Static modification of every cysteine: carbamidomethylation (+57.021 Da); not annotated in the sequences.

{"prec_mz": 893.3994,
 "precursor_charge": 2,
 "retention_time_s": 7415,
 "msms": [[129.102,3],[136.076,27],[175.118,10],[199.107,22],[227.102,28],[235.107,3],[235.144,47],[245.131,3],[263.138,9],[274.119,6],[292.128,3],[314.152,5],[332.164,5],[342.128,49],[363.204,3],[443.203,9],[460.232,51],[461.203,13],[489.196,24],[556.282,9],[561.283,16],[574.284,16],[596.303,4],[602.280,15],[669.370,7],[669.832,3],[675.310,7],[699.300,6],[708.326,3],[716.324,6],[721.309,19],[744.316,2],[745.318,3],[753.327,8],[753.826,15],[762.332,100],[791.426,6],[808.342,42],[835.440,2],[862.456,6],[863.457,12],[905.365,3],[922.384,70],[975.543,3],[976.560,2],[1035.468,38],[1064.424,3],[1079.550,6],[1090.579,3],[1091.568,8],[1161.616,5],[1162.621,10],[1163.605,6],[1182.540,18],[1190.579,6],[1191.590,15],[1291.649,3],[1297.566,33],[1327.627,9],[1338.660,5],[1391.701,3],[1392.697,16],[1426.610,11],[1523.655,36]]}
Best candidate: YVPEDFLNSCTPGMR, 99%
PTMs: only the fixed ones
Molecular formula: C77H116N20O25S2
Monoisotopic mass: 1784.7862 Da
Intensity explained: 75%
Bond coverage: 11 of 14
Protein match: DNA mismatch repair protein Msh6 (MSH6, P52701)
Residues the ladder does not order: Y1-V2, P12-M14
Fragment ions:
y13++ 762.33
y8 922.38
y4 460.23
int. PED 342.13
a2 235.14
y7 808.34
y9 1035.47
y13 1523.66
y11 1297.57
int. PE 227.10
imm(Y) 136.08
int. PEDF 489.20
int. TP 199.11
y6 721.31
y10 1182.54
y5 561.28
int. PEDFL 602.28
y13-NH3++ 753.83
y12 1426.61
y1 175.12
y4-NH3 443.20
b2 263.14
y13-H2O++ 753.33
int. PEDFLN 716.32
b2-H2O 245.13
y8-NH3 905.37

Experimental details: Sample source (organism): Homo sapiens. Note that fragmentation was by HCD.